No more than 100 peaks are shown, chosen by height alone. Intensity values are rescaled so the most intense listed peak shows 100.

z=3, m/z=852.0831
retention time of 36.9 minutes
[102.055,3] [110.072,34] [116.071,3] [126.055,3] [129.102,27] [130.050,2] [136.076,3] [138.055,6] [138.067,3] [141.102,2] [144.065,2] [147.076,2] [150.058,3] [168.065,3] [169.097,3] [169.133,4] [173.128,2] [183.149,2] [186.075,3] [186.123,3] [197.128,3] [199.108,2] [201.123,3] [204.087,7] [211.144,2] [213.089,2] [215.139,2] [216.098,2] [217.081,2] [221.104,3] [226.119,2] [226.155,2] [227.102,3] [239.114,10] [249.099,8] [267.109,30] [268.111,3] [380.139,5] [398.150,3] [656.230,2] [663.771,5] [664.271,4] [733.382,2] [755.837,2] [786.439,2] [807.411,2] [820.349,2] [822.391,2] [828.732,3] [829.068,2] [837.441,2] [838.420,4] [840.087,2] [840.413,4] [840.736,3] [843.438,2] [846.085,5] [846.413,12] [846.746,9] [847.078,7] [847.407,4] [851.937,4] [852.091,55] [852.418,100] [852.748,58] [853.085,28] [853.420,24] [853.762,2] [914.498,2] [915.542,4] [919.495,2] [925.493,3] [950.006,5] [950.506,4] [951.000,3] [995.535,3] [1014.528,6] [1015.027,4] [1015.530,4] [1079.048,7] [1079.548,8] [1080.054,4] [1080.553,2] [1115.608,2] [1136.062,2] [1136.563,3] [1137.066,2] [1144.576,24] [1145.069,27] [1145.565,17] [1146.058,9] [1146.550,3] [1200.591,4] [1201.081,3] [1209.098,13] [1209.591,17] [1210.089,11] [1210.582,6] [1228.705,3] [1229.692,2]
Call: HEMEEAQERADIAESQVNKLRA - 99%
Modifications: none
Elemental formula: C104H172N34O39S
Monoisotopic mass: 2553.2242 Da
Explained intensity: 45%
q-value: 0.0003
From protein: Fast skeletal muscle myosin heavy chain (Q6SNT2)
Location: 1904-1925
Neutral mass: 2553.227 Da
Order not fixed by the main ion series: Q7-D11, S15-A22
Peak labels:
915.542 → y8
1115.608 → y10
1228.705 → y11
914.498 → y16^2+
950.006 → y17^2+
1014.528 → y18^2+
1079.048 → y19^2+
1144.576 → y20^2+
1209.098 → y21^2+
267.109 → b2
398.150 → b3
656.230 → b5
663.771 → b11^2+
755.837 → b13^2+
820.349 → b14^2+
1136.062 → y20-NH3^2+
1200.591 → y21-NH3^2+
249.099 → b2-H2O
380.139 → b3-H2O
239.114 → a2
846.085 → parent-H2O^3+
846.413 → parent-NH3^3+
216.098 → int(SQ)
217.081 → int(ES)
102.055 → imm. E
110.072 → imm. H
268.111 → b2 13C
664.271 → b11^2+ 13C
846.746 → parent-NH3^3+ 13C
847.078 → parent-NH3^3+ 13C2
847.407 → parent-NH3^3+ 13C3
950.506 → y17^2+ 13C
951.000 → y17^2+ 13C2
1015.027 → y18^2+ 13C
1015.530 → y18^2+ 13C2
1079.548 → y19^2+ 13C
1080.054 → y19^2+ 13C2
1080.553 → y19^2+ 13C3
1136.563 → y20-NH3^2+ 13C
1137.066 → y20-NH3^2+ 13C2
1145.069 → y20^2+ 13C
1145.565 → y20^2+ 13C2
1146.058 → y20^2+ 13C3
1209.591 → y21^2+ 13C
1210.089 → y21^2+ 13C2
1210.582 → y21^2+ 13C3

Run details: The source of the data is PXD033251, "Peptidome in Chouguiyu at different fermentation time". Taxon: Siniperca chuatsi. Conditions of this sample: material: fermented fish (Chouguiyu); treatment: spontaneous fermentation; time: 8 days fermentation; extract: peptide extract (0.01 M HCl, ethanol deproteinised). There was no protease digestion in this experiment. Note that the data were acquired on Q Exactive HF with HCD fragmentation.